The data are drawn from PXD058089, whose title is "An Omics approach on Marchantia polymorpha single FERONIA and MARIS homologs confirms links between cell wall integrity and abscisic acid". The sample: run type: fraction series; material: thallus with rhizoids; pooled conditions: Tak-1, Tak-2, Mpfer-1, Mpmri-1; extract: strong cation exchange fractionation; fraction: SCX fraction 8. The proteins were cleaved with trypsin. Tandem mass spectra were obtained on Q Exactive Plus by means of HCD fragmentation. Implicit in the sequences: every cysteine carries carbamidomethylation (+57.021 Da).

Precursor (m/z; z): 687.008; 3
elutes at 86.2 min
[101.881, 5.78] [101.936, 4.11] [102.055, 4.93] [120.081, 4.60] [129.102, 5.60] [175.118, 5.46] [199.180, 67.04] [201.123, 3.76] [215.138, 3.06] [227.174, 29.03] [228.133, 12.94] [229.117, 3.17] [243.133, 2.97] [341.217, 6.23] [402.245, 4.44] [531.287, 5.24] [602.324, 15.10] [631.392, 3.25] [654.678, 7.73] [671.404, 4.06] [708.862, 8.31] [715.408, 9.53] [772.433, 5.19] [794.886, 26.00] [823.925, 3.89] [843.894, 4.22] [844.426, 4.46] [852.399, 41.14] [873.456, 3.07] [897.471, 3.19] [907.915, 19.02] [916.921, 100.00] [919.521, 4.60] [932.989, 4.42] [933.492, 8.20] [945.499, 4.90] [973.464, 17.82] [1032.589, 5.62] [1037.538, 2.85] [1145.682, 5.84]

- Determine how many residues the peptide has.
  17 residues.

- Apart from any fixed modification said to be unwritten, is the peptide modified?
  Yes, the peptide bears deamidation on N4.

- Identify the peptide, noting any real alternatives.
  LLEN[Deamidated]GDRWETEIAENLR 99%

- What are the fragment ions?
    175.118 y1
  402.245 y3
  531.287 y4
  602.324 y5
  715.408 y6
  945.499 y8
  708.862 y11++
  794.886 y13++
  852.399 y14++
  916.921 y15++
  973.464 y16++
  227.174 b2
  843.894 y14-NH3++
  907.915 y15-H2O++
  199.180 a2
  215.138 int(LE-CO)
  228.133 int(NL)
  243.133 int(LE)
  102.055 imm E

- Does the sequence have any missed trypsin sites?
  Cleavage was missed after R7, for a total of 1.